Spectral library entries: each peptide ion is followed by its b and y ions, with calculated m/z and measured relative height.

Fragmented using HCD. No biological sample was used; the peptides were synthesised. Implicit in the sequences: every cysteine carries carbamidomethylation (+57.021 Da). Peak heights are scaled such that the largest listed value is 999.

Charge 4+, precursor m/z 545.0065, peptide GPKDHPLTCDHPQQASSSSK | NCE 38
147.113; 359 = y1 | 155.081; 318 = b2 | 234.145; 384 = y2 | 321.177; 174 = y3 | 460.228; 713 = y9++ | 495.241; 247 = y5
535.262; 999 = b5 | 537.916; 149 = b14+++ | 561.256; 203 = b10++ | 566.278; 177 = y6 | 666.286; 192 = y12++ | 694.337; 330 = y7
716.810; 574 = y13++ | 773.352; 252 = y14++ | 821.878; 159 = y15++ | 822.395; 359 = y8 | 885.405; 168 = b16++ | 919.448; 256 = y9

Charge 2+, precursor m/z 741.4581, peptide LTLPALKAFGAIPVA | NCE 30
189.123; 51 = y2 | 215.139; 46 = b2 | 286.176; 999 = y3 | 399.260; 32 = y4 | 425.276; 6 = b4 | 478.302; 30 = b9++
496.313; 30 = b5 | 542.332; 14 = b11++ | 577.850; 8 = y12++ | 609.397; 39 = b6 | 647.400; 6 = b13++ | 737.492; 15 = b7
808.529; 29 = b8 | 873.519; 8 = y9 | 955.598; 25 = b9 | 986.603; 4 = y10 | 1012.619; 12 = b10 | 1057.641; 3 = y11
1083.656; 115 = b11 | 1154.693; 48 = y12 | 1196.740; 208 = b12 | 1267.777; 4 = y13

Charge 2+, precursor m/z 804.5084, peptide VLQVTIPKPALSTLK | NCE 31
147.113; 53 = y1 | 213.160; 108 = b2 | 260.197; 35 = y2 | 341.218; 361 = b3 | 361.245; 23 = y3 | 440.287; 79 = b4
448.277; 39 = y4 | 477.803; 34 = y9++ | 524.332; 30 = b10++ | 541.334; 90 = b5 | 561.361; 21 = y5 | 584.869; 36 = y11++
634.403; 54 = y12++ | 654.419; 37 = b6 | 698.432; 166 = y13++ | 729.451; 228 = y7 | 754.974; 84 = y14++ | 857.545; 30 = y8
954.598; 999 = y9 | 1067.682; 151 = y10 | 1160.740; 6 = b11 | 1168.730; 324 = y11 | 1267.798; 160 = y12 | 1348.820; 14 = b13
1395.857; 38 = y13 | 1461.904; 10 = b14

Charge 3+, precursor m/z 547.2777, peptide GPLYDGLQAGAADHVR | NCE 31
155.081; 999 = b2 | 175.119; 231 = y1 | 268.166; 514 = b3 | 363.188; 173 = y7++ | 411.246; 259 = y3 | 462.736; 181 = y9++
526.273; 230 = y4 | 546.256; 118 = b5 | 597.310; 265 = y5 | 605.302; 401 = y12++ | 668.347; 270 = y6 | 686.834; 677 = y13++
725.369; 958 = y7 | 743.376; 356 = y14++ | 796.406; 841 = y8 | 915.457; 337 = b9 | 924.465; 274 = y9

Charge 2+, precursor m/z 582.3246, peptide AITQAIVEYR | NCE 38
175.119; 343 = y1 | 185.128; 588 = b2 | 286.176; 89 = b3 | 338.182; 908 = y2 | 340.192; 10 = y5++ | 414.235; 112 = b4
467.225; 247 = y3 | 485.272; 50 = b5 | 566.293; 571 = y4 | 598.356; 3 = b6 | 679.377; 548 = y5 | 750.414; 999 = y6
878.473; 260 = y7 | 979.521; 535 = y8 | 1092.605; 3 = y9

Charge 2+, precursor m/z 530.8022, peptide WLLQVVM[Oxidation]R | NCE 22
175.119; 31 = y1 | 300.171; 623 = b2 | 322.154; 43 = y2 | 381.221; 135 = y6++ | 413.255; 139 = b3 | 421.223; 152 = y3
437.763; 20 = y7++ | 520.291; 194 = y4 | 541.313; 65 = b4 | 640.382; 63 = b5 | 648.350; 426 = y5 | 739.450; 11 = b6
761.434; 999 = y6 | 874.518; 119 = y7 | 886.486; 11 = b7

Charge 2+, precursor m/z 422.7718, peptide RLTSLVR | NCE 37
175.119; 999 = y1 | 270.192; 19 = b2 | 274.187; 38 = y2 | 371.240; 18 = b3 | 387.271; 46 = y3 | 458.272; 357 = b4
474.303; 103 = y4 | 571.356; 533 = b5 | 575.351; 352 = y5 | 670.425; 122 = b6 | 688.435; 320 = y6

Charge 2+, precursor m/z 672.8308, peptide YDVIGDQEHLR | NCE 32
175.119; 92 = y1 | 279.098; 670 = b2 | 288.203; 63 = y2 | 341.685; 7 = y5++ | 378.166; 382 = b3 | 399.199; 22 = y6++
425.262; 113 = y3 | 427.709; 103 = y7++ | 484.251; 167 = y8++ | 491.250; 12 = b4 | 533.786; 75 = y9++ | 548.271; 3 = b5
554.305; 58 = y4 | 591.299; 29 = y10++ | 663.298; 6 = b6 | 682.363; 237 = y5 | 797.390; 115 = y6 | 854.411; 999 = y7
920.400; 3 = b8 | 967.496; 449 = y8 | 1057.458; 9 = b9 | 1066.564; 104 = y9 | 1170.543; 4 = b10 | 1181.591; 56 = y10

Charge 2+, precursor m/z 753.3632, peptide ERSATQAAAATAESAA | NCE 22
161.092; 110 = y2 | 248.124; 364 = y3 | 286.151; 40 = b2 | 377.167; 218 = y4 | 408.204; 22 = b8++ | 443.723; 99 = b9++
444.220; 117 = b4 | 448.204; 225 = y5 | 479.241; 186 = b10++ | 529.765; 371 = b11++ | 545.268; 61 = b5 | 549.251; 327 = y6
565.283; 248 = b12++ | 620.289; 254 = y7 | 629.805; 941 = b13++ | 673.321; 999 = b14++ | 673.326; 999 = b6 | 691.326; 415 = y8
708.839; 349 = b15++ | 744.363; 567 = b7 | 762.363; 65 = y9 | 815.401; 331 = b8 | 833.400; 28 = y10 | 886.438; 354 = b9
957.475; 450 = b10 | 961.458; 19 = y11 | 1058.522; 253 = b11 | 1062.506; 9 = y12 | 1129.560; 188 = b12 | 1133.543; 6 = y13
1220.575; 6 = y14 | 1258.602; 223 = b13 | 1345.634; 35 = b14